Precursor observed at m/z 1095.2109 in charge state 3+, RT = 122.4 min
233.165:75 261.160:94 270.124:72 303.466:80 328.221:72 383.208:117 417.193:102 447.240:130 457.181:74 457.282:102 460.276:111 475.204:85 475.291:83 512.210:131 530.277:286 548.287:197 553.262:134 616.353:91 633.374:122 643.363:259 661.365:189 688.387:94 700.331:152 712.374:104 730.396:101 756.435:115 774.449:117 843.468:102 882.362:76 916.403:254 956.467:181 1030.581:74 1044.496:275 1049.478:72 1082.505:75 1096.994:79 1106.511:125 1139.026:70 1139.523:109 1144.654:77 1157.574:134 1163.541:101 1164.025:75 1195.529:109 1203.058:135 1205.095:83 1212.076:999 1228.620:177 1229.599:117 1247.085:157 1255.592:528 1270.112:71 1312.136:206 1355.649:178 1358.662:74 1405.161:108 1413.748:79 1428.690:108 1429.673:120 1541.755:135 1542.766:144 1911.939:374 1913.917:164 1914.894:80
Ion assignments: a2 (233.17); b2 (261.16); int. TLL (328.22); b3 (447.24); int. PNGGGE (512.21); b4-H2O (530.28); b4 (548.29); y5 (553.26); a5 (633.37); b5-H2O (643.36); b5 (661.37); y6 (700.33); b6-H2O (756.44); b6 (774.45); b7-H2O (843.47); y8 (916.40); y18++ (956.47); y9 (1044.50); y22++ (1106.51); y10 (1157.57); y23++ (1163.54); y24-H2O++ (1203.06); y24++ (1212.08); y11 (1228.62); y25-NH3++ (1247.09); y25++ (1255.59); y26++ (1312.14); b13-NH3 (1355.65); y13 (1428.69); b28-NH3++ (1429.67); y14 (1541.76); y14 iso1 (1542.77); y18 (1911.94)
Shortlist:
- LFWTLLSPNGGGEPTGDLAEAIKSEFGSFDK: very high
Precursor mass error: +0.7 ppm | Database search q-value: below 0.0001 | Measured neutral mass: 3282.611 Da

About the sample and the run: The sample material stems from Bacillus atrophaeus ATCC 9372. Sample details: strain: ATCC 9372; material: spores; extract: SDS-PAGE single band, trypsin digest. Protein cleavage by trypsin. Acquisition was done on Q Exactive HF.